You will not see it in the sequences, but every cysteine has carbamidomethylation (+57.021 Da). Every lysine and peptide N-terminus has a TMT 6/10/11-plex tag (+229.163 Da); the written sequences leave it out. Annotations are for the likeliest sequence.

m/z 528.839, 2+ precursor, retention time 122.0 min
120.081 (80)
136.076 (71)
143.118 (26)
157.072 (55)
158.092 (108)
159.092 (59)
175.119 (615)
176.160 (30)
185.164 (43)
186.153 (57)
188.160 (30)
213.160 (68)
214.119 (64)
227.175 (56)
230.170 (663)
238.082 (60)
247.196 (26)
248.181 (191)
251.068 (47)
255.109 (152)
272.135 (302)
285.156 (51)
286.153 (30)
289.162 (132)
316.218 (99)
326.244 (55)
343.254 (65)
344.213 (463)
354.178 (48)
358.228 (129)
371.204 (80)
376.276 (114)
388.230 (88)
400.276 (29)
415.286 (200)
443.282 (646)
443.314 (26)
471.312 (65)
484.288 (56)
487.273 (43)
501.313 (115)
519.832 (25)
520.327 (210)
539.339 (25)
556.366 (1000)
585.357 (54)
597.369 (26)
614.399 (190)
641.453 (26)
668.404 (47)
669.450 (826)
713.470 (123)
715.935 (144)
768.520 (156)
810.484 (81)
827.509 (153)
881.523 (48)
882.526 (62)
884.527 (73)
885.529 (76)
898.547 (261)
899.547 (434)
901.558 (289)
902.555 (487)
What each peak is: y1 175.119 | y2 289.162 | y3 388.230 | y4 501.313 | y5 614.399 | y6 713.470 | b1 344.213 | b2 443.282 | b3 556.366 | b4 669.450 | b5 768.520 | y1-NH3 158.092 | y2-NH3 272.135 | y3-NH3 371.204 | y4-NH3 484.288 | y5-NH3 597.369 | b3-NH3 539.339 | a1 316.218 | a2 415.286 | a4 641.453 | prec-H2O^2+ 519.832 | prec-NH3^2+ 520.327 | internal-VL-CO 185.164 | internal-VL 213.160 | internal-VN 214.119 | internal-LL 227.175 | internal-VLL 326.244 | intact tag 230.170
Peptide: NVLLVNR (prob. 0.99)
PTMs: only the fixed ones | Theoretical neutral mass: 1055.6654 Da | Share of listed intensity explained: 64% | Cleavages seen: 6 of 6 | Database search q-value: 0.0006 | Protein's organism: Homo sapiens | Residues whose order the peaks leave open: none

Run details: The specimen is from Homo sapiens. Sample conditions: material: lung tissue; clinical group: never-smoker lung adenocarcinoma without EGFR or ALK alteration; extract: tryptic peptides, high-pH reversed-phase fraction, global proteome; fraction: 15. Digestion protease: trypsin. Fragmentation by HCD; spectra measured on Q Exactive.